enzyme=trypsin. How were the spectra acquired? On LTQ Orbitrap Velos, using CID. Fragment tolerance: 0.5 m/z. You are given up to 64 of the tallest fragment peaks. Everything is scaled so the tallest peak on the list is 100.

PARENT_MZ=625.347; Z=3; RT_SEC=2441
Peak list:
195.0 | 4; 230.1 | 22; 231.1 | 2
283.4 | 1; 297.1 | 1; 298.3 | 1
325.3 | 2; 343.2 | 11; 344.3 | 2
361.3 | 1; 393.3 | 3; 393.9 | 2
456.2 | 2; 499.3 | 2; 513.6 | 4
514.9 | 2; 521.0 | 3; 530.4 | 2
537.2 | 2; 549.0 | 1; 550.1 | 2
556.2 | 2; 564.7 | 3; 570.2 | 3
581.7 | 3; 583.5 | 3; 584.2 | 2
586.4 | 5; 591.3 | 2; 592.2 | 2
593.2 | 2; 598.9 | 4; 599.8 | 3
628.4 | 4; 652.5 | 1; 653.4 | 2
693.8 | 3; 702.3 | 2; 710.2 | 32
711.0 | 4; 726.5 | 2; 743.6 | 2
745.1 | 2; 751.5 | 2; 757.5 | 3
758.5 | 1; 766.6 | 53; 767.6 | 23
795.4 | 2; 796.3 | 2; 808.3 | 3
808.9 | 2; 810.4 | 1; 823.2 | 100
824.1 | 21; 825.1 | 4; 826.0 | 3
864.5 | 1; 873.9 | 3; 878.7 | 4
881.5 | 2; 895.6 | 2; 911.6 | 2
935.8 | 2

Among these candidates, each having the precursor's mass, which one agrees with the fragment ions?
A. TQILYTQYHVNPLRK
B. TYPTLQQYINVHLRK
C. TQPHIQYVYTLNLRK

Candidate A, TQILYTQYHVNPLRK. The b and y ions that match come to 10 for A, 3 for B and 4 for C.

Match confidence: 0.99
Fragment ions:
230.1  b2
343.2  b3
628.4  y10^2
702.3  b6-H2O
710.2  y11^2
726.5  y6
766.6  y12^2
823.2  y13^2